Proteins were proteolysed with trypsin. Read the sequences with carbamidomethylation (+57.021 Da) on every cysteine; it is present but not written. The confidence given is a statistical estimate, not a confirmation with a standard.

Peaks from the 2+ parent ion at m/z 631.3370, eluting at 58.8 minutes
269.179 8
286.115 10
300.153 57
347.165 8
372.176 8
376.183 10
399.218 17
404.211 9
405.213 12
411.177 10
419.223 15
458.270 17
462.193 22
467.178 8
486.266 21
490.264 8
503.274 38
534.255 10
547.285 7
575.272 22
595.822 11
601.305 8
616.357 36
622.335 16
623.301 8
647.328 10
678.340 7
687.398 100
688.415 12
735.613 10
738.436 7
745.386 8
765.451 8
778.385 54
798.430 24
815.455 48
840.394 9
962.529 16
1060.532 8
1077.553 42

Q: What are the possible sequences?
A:
- ALDFQALVAGEK (99%)

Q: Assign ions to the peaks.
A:
* 300.153 = b3
* 376.183 = internal LDF
* 404.211 = y4
* 462.193 = internal DFQA
* 503.274 = y5
* 547.285 = a5
* 575.272 = b5
* 595.822 = y11^2
* 616.357 = y6
* 622.335 = prec-H2O^2
* 687.398 = y7
* 798.430 = y8-NH3
* 815.455 = y8
* 962.529 = y9
* 1060.532 = y10-NH3
* 1077.553 = y10

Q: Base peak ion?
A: mz=687.398; ion=y7; description=the last 7 residues (ALVAGEK), charge 1+

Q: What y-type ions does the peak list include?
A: y4, y5, y6, y7, y8, y9, y10 and y11.